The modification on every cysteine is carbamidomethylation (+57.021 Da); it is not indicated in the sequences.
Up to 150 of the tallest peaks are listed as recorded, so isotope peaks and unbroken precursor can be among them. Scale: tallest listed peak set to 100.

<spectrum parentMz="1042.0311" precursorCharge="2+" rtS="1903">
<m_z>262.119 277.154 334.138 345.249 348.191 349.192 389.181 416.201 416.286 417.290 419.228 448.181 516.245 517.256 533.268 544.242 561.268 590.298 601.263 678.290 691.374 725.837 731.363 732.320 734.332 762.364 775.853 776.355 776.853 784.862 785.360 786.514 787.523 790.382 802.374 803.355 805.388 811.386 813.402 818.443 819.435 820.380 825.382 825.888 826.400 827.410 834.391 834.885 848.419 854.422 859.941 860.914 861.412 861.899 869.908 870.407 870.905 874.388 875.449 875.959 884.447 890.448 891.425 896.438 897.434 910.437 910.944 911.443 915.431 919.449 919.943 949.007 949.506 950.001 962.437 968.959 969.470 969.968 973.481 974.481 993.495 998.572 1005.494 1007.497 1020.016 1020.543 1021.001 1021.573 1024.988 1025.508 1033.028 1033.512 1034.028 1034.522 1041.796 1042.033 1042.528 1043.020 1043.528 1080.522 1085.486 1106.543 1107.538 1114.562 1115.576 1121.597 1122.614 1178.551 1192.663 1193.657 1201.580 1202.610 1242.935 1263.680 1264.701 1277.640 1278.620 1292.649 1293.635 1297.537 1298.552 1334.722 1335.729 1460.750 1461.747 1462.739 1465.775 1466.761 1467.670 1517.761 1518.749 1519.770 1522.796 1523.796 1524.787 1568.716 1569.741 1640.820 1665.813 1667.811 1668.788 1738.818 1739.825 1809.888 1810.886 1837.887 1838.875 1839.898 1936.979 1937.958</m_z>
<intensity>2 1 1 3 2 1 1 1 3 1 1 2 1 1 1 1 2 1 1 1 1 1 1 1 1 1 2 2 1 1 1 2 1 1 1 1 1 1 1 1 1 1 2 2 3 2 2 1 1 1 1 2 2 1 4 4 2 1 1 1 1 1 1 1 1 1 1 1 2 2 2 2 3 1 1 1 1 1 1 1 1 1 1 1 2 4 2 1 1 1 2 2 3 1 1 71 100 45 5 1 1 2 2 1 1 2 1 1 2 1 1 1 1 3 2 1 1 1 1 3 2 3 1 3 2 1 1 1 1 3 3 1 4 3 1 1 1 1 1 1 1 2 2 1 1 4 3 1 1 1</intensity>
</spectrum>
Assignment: YLAAFGPASVTDAQTWSGLK
Estimated confidence: highly likely, 90%
Modifications: none
Chemical formula: C96H143N23O29
Calculated mass: 2082.0422 Da
Matched intensity: 45%
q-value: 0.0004
Precursor neutral mass: 2082.048 Da
Order taken from the database: Y1-L2, P7-A8, S9-V10, D12-A13, T15-K20
Ions assigned: 691.37: y6, 819.44: y7, 1005.49: y9, 1106.54: y10, 1292.65: y12, 1460.75: y14, 1517.76: y15, 277.15: b2, 348.19: b3, 419.23: b4, 1033.03: precursor-H2O^2, 1033.51: precursor-NH3^2, 1042.03: precursor^2, 349.19: b3 iso1, 1042.53: precursor^2 iso1, 1107.54: y10 iso1, 1461.75: y14 iso1, 1462.74: y14 iso2

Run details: Sample origin: Myxococcus xanthus. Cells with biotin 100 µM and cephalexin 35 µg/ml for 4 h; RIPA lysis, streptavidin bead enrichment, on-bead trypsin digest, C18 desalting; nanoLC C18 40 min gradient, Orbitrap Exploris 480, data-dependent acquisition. Experimental condition: material: cells; treatment: biotin 100 µM and cephalexin 35 µg/ml; time: 4 h; medium: 1% CTT liquid medium; extract: streptavidin enrichment of biotinylated proteins, on-bead tryptic digest. The enzyme used for digestion was trypsin. Recorded with HCD fragmentation (instrument: Orbitrap Exploris 480).